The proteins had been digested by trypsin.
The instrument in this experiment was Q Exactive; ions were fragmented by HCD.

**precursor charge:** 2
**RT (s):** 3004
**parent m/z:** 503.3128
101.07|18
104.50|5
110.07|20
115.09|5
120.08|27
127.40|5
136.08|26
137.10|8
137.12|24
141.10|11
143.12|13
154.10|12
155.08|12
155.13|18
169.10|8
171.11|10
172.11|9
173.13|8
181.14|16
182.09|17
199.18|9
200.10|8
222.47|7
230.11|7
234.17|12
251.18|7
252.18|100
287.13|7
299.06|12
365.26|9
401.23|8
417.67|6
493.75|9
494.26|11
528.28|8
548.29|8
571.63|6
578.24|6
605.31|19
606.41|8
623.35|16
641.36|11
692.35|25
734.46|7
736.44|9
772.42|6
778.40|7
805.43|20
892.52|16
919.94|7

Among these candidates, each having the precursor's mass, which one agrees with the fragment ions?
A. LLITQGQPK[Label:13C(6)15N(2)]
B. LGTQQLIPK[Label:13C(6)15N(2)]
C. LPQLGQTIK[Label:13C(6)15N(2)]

B
Matched fragment ions of the b and y series: 3 for A, 8 for B and 2 for C.

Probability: 99%
Fragment ions:
m/z 155.13: y1
m/z 252.18: y2
m/z 365.26: y3
m/z 606.41: y5
m/z 734.46: y6
m/z 171.11: b2
m/z 528.28: b5
m/z 641.36: b6
m/z 137.12: y1-H2O
m/z 234.17: y2-H2O
m/z 623.35: b6-H2O
m/z 736.44: b7-H2O
m/z 143.12: a2
m/z 287.13: internal GTQ
m/z 101.07: immonium Q